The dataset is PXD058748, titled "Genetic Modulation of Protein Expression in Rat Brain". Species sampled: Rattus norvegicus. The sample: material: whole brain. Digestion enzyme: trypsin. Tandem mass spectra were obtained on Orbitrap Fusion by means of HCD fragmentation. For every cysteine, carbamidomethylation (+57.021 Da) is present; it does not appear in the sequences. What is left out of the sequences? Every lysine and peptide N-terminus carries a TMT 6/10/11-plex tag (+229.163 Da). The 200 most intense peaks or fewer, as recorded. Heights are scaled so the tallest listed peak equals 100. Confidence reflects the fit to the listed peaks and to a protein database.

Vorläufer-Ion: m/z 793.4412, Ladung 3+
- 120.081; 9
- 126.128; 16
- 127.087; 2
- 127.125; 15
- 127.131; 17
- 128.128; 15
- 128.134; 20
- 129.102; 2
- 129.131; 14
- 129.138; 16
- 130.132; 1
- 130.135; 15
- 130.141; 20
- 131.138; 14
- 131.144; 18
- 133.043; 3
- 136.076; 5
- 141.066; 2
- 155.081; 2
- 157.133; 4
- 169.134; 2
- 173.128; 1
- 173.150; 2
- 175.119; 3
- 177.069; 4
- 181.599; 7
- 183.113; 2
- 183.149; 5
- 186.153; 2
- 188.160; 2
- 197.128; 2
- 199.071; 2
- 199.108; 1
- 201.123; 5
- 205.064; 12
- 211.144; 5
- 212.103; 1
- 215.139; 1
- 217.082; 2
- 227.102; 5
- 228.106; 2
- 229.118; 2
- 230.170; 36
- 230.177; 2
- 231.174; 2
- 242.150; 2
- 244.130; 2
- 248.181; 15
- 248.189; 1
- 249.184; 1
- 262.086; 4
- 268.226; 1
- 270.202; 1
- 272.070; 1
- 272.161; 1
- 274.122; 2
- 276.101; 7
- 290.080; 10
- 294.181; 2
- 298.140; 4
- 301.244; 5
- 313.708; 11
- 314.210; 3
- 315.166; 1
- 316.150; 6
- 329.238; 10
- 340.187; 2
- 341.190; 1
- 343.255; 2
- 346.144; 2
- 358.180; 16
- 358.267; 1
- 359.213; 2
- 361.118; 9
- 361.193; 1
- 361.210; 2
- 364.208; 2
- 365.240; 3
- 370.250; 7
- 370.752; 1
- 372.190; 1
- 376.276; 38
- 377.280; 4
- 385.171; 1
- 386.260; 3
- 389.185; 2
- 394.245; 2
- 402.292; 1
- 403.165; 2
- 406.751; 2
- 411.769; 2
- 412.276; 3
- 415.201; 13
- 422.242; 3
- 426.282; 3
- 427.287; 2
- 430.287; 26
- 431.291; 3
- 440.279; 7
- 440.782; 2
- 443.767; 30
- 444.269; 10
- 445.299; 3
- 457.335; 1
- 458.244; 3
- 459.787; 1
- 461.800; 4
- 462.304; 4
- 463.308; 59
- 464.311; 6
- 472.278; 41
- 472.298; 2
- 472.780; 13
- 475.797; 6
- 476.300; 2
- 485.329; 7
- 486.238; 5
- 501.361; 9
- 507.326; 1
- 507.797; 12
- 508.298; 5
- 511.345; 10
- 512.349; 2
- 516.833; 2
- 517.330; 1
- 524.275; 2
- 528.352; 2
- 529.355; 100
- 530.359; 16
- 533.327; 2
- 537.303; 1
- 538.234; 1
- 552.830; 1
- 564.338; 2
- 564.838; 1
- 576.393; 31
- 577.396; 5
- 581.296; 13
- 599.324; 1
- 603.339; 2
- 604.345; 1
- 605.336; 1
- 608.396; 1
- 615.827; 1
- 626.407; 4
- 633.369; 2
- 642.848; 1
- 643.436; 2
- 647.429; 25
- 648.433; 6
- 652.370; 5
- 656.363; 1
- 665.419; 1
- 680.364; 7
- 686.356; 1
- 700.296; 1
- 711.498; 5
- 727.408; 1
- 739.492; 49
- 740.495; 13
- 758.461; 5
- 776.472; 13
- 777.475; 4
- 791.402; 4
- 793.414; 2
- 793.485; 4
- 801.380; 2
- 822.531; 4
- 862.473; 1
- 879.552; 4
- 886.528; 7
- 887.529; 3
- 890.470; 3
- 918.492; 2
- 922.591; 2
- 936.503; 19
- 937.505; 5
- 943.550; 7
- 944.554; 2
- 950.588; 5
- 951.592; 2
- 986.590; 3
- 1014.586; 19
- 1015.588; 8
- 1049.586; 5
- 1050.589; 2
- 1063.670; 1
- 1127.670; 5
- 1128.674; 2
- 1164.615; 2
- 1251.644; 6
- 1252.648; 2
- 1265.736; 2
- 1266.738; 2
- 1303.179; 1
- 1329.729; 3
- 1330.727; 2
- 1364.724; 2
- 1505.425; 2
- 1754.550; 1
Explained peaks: [(529.355, "b_3"), (463.308, "y_2"), (739.492, "b_5"), (376.276, "y_1"), (230.170, "tag ion"), (576.393, "y_3"), (430.287, "b_2"), (647.429, "y_4"), (128.134, "reporter"), (130.141, "reporter"), (936.503, "y_6"), (1014.586, "b_8"), (131.144, "reporter"), (127.131, "reporter"), (530.359, "b_3 iso1"), (129.138, "reporter"), (126.128, "reporter"), (358.180, "internal PLM(ox)"), (127.125, "reporter"), (130.135, "reporter"), (128.128, "reporter"), (129.131, "reporter"), (131.138, "reporter"), (776.472, "y_5"), (415.201, "internal PLM(ox)G"), (740.495, "b_5 iso1"), (205.064, "internal M(ox)G"), (511.345, "b_3-H2O"), (329.238, "b_1"), (290.080, "internal CE"), (501.361, "a_3"), (361.118, "internal CEA"), (1015.588, "b_8 iso1"), (943.550, "b_7"), (276.101, "internal M(ox)GA"), (886.528, "b_6"), (464.311, "y_2 iso1"), (648.433, "y_4 iso1"), (316.150, "internal ISD"), (1251.644, "y_9"), (183.149, "internal PL-CO"), (937.505, "y_6 iso1"), (301.244, "a_1"), (486.238, "internal PLM(ox)GA"), (711.498, "a_5"), (1049.586, "y_7"), (577.396, "y_3 iso1"), (1127.670, "b_9"), (201.123, "internal TV"), (950.588, "b_8-CH4SO"), (758.461, "y_5-H2O"), (211.144, "internal PL"), (177.069, "internal M(ox)G-CO"), (298.140, "internal ISD-H2O"), (262.086, "internal CE-CO"), (822.531, "b_6-CH4SO"), (879.552, "b_7-CH4SO"), (377.280, "y_1 iso1"), (777.475, "y_5 iso1"), (626.407, "b_4"), (986.590, "a_8"), (412.276, "b_2-H2O"), (431.291, "b_2 iso1"), (1329.729, "b_11"), (445.299, "y_2-H2O"), (133.043, "immonium C(cam)"), (887.529, "b_6 iso1"), (389.185, "internal LM(ox)GA"), (231.174, "tag ion iso1"), (197.128, "internal VP"), (403.165, "internal LCE"), (1164.615, "y_8"), (229.118, "internal DL"), (1252.648, "y_9 iso1"), (242.150, "internal GAI"), (918.492, "y_6-H2O"), (951.592, "b_8-CH4SO iso1"), (944.554, "b_7 iso1"), (1266.738, "b_11-CH4SO iso1"), (1265.736, "b_11-CH4SO"), (1050.589, "y_7 iso1"), (183.113, "internal TV-H2O"), (274.122, "internal LC"), (1330.727, "b_11 iso1"), (512.349, "b_3-H2O iso1"), (169.134, "internal VP-CO"), (1364.724, "y_10"), (1128.674, "b_9 iso1"), (1063.670, "b_9-CH4SO"), (599.324, "internal PLM(ox)GAI"), (173.128, "internal TV-CO"), (130.132, "reporter"), (608.396, "b_4-H2O"), (272.161, "internal AIS"), (402.292, "a_2"), (272.070, "internal CE-H2O"), (358.267, "y_1-H2O")]
Best hit: VTVPLM(ox)GAISDLCEALSK 99%
Chemical formula: C98[13C]8H182N22[15N]2O32S2
Calculated monoisotopic mass: 2377.3003 Da
Precursor error: +0.6 ppm
Backbone bonds with an ion: 17 of 17
Organism: Rattus norvegicus
Precursor neutral mass: 2377.302 Da
Residues whose order the peaks leave open: none